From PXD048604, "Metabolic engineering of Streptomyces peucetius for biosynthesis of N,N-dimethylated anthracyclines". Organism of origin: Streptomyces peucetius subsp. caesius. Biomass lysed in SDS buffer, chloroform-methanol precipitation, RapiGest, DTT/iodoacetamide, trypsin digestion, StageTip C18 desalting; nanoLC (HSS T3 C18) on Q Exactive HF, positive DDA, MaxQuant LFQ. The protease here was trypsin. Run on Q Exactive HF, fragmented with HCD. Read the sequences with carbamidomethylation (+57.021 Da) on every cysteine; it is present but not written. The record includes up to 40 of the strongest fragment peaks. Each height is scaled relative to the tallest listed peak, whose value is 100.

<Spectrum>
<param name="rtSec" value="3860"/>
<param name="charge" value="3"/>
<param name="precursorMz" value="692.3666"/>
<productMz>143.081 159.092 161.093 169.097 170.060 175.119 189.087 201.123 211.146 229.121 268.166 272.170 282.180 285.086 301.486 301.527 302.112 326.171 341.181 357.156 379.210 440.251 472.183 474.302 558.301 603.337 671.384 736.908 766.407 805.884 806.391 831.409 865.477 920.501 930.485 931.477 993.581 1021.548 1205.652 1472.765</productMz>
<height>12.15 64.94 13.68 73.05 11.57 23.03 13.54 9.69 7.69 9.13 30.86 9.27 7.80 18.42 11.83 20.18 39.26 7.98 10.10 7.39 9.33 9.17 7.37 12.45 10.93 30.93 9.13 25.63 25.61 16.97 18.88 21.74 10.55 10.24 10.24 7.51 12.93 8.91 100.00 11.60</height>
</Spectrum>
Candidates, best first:
  STWDLPAVPDKVYEVLSR	almost certain
Formula: C95H147N23O29
Share of listed intensity explained: 66%
Cleavages seen: 8 of 17
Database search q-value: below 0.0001
Measured neutral mass: 2074.078 Da
Order not shown by the fragments: S1-T2, W3-L5, P6-V8, P9-D10, Y13-E14, V15-S17
Explained peaks: {"y1+": 175.119, "y4+": 474.302, "y6+": 766.407, "y7+": 865.477, "y8+": 993.581, "y10+": 1205.652, "y13++": 736.908, "b2+": 189.087, "b3-H2O+": 357.156, "b4-H2O+": 472.183, "a2+": 161.093, "int PA": 169.097, "int LS": 201.123, "int LP": 211.146, "int PAV": 268.166, "int LPA": 282.180, "int WD": 302.112, "int DLP": 326.171, "int PDK": 341.181, "int VPDK": 440.251, "imm W": 159.092}